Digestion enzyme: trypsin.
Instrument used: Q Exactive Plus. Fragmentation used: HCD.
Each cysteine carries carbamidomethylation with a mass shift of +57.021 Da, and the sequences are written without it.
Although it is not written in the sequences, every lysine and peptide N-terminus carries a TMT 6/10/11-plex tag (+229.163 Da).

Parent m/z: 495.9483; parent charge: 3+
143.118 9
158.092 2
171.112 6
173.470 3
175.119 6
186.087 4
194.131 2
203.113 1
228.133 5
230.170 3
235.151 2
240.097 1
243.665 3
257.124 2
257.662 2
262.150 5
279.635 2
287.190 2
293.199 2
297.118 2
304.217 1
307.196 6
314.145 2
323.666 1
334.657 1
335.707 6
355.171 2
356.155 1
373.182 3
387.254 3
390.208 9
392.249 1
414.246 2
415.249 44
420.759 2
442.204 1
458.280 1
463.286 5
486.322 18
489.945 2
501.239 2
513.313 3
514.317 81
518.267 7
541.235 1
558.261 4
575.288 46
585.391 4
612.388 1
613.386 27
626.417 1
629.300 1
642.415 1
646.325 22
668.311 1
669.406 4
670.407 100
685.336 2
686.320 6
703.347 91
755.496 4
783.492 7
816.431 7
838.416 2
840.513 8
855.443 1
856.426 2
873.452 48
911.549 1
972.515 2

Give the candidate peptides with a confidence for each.
GQVVGLGAGQQSR 99%

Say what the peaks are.
* 175.119 = y1 +R
* 262.150 = y2 +S
* 390.208 = y3 +Q
* 518.267 = y4 +Q
* 575.288 = y5 +G
* 646.325 = y6 +A
* 323.666 = y6²⁺
* 703.347 = y7 +G
* 816.431 = y8 +L
* 873.452 = y9 +G
* 972.515 = y10 +V
* 287.190 = b1 +G
* 415.249 = b2 +Q
* 514.317 = b3 +V
* 613.386 = b4 +V
* 670.407 = b5 +G
* 783.492 = b6 +L
* 840.513 = b7 +G
* 911.549 = b8 +A
* 158.092 = y1-NH3
* 373.182 = y3-NH3
* 501.239 = y4-NH3
* 558.261 = y5-NH3
* 279.635 = y5-NH3²⁺
* 629.300 = y6-NH3
* 685.336 = y7-H2O
* 686.320 = y7-NH3
* 855.443 = y9-H2O
* 856.426 = y9-NH3
* 387.254 = a2
* 486.322 = a3
* 585.391 = a4
* 642.415 = a5
* 755.496 = a6
* 489.945 = precursor-H2O³⁺
* 143.118 = internal GL-CO
* 171.112 = internal GL
* 186.087 = internal GQ
* 228.133 = internal QV
* 257.124 = internal QQ
* 314.145 = internal GQQ
* 230.170 = cleaved tag

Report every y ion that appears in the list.
y1, y2, y3, y4, y5, y6, y7, y8, y9 and y10.

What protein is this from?
Putative bifunctional purine biosynthesis protein (CTHT_0057880, G0SCN7, Chaetomium thermophilum), residues 439 to 451.

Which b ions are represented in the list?
b1, b2, b3, b4, b5, b6, b7 and b8.